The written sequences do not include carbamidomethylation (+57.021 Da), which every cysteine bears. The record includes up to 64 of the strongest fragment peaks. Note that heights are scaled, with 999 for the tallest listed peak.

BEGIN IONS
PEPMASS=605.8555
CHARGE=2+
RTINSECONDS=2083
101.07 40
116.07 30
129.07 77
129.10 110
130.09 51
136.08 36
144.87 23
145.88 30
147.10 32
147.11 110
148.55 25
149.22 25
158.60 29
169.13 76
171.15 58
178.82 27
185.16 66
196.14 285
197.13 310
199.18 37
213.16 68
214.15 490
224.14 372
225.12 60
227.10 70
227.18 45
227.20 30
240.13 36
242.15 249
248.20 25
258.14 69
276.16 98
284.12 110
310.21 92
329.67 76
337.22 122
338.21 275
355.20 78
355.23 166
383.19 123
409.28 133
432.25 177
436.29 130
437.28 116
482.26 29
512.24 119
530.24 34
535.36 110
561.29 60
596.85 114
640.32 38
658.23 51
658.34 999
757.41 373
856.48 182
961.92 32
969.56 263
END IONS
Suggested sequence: QLLVVPEGVEK (prob. 0.99)
Mods: none
Elemental formula: C55H95N13O17
Theoretical neutral mass: 1209.6969 Da
Error: -0.4 ppm
Bond coverage: 8 of 10
Measured neutral mass: 1209.696 Da
Fragment assignments: 101.07 [a1], 129.10 [y1-18], 130.09 [y1-17], 147.11 [y1], 169.13 [int VP-28], 185.16 [int LV-28], 197.13 [int VP], 199.18 [int LL-28], 213.16 [int LV], 214.15 [a2], 224.14 [b2-18], 225.12 [b2-17], 227.10 [int PE], 227.18 [int LL], 242.15 [b2], 258.14 [y2-18], 276.16 [y2], 284.12 [int PEG], 329.67 [y6^2], 337.22 [b3-18], 338.21 [b3-17], 355.23 [b3], 383.19 [int VPEG], 409.28 [int LVVP], 432.25 [y4], 436.29 [b4-18], 437.28 [b4-17], 512.24 [int PEGVE], 535.36 [b5-18], 561.29 [y5], 596.85 [precursor-18^2], 640.32 [y6-18], 658.34 [y6], 757.41 [y7], 856.48 [y8], 969.56 [y9]

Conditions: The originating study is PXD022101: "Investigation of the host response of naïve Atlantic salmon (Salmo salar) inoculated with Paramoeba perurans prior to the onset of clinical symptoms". Organism(s): Salmo salar. Sample details: material: blood serum. The digest was prepared with trypsin. Measured on Q Exactive (HCD).